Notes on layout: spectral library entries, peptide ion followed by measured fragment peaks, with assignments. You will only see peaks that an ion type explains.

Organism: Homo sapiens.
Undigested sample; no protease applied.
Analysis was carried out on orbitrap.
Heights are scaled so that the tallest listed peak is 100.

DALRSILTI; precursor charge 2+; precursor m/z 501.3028
| 628.377 | 100 | <a6>
| 741.461 | 94 | <a7>
| 656.372 | 93 | <b6>
| 769.456 | 83 | <b7>
| 132.102 | 55 | <y1>
| 233.150 | 51 | <y2>
| 543.288 | 43 | <b5>
| 852.493 | 33 | <b8-H2O>
| 842.509 | 32 | <a8>
| 456.256 | 18 | <b4>
| 159.076 | 16 | <a2>
| 215.139 | 16 | <y2-H2O>
| 870.505 | 16 | <b8>
| 515.293 | 13 | <a5>
| 187.071 | 9 | <b2>
| 526.260 | 7 | <b5-NH3>
| 815.534 | 7 | <y7>
| 702.450 | 6 | <y6>
| 638.362 | 5 | <b6-H2O>
| 525.278 | 5 | <b5-H2O>
| 328.223 | 5 | <y3-H2O>
| 797.523 | 4 | <y7-H2O>
Match confidence: firm

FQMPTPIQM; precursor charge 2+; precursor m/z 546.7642
| 120.081 | 100 | <imm F>
| 276.135 | 44 | <b2>
| 260.107 | 39 | <y2-H2O>
| 261.091 | 23 | <y2-NH3>
| 150.058 | 21 | <y1>
| 259.108 | 15 | <b2-NH3>
| 407.175 | 12 | <b3>
| 605.276 | 11 | <b5>
| 339.203 | 11 | <int(PIQ)>
| 330.148 | 10 | <int(MPT)>
| 587.264 | 9 | <b5-H2O>
Match confidence: firm

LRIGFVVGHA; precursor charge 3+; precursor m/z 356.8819
| 559.371 | 100 | <a5>
| 587.366 | 55 | <b5>
| 120.081 | 55 | <imm F>
| 285.180 | 48 | <b5-H2O++>
| 110.071 | 42 | <imm H>
| 227.114 | 35 | <y2>
| 440.297 | 35 | <b4>
| 284.136 | 33 | <y3>
| 253.166 | 30 | <b2-NH3>
| 383.204 | 29 | <y4>
| 195.088 | 24 | <int(GH)>
| 294.156 | 17 | <int(VGH)>
| 270.193 | 11 | <b2>
| 167.093 | 9 | <int(GH-CO)>
| 412.303 | 5 | <a4>
| 209.103 | 5 | <y2-H2O>
Match confidence: firm

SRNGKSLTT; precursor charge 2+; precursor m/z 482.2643
| 715.421 | 100 | <a7>
| 630.331 | 45 | <b6>
| 543.299 | 35 | <b5>
| 612.321 | 20 | <b6-H2O>
| 743.416 | 20 | <b7>
| 221.113 | 19 | <y2>
| 963.521 | 17 | <p>
| 203.103 | 17 | <y2-H2O>
| 120.066 | 14 | <y1>
| 306.665 | 14 | <b6-H2O++>
| 413.730 | 11 | <b8-H2O++>
| 341.159 | 10 | <b3-NH3>
| 602.336 | 9 | <a6>
| 372.212 | 9 | <b7++>
| 415.205 | 9 | <b4>
| 227.114 | 8 | <b2-NH3>
| 244.140 | 5 | <b2>
Match confidence: firm

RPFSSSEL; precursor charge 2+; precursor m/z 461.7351
| 763.372 | 100 | <a7>
| 132.102 | 69 | <y1>
| 644.314 | 50 | <b6-H2O>
| 791.365 | 42 | <b7>
| 634.329 | 40 | <a6>
| 120.081 | 36 | <imm F>
| 662.325 | 27 | <b6>
| 243.134 | 22 | <y2-H2O>
| 557.282 | 17 | <b5-H2O>
| 575.293 | 15 | <b5>
| 254.161 | 12 | <b2>
| 488.261 | 10 | <b4>
| 401.229 | 10 | <b3>
| 547.299 | 9 | <a5>
Match confidence: firm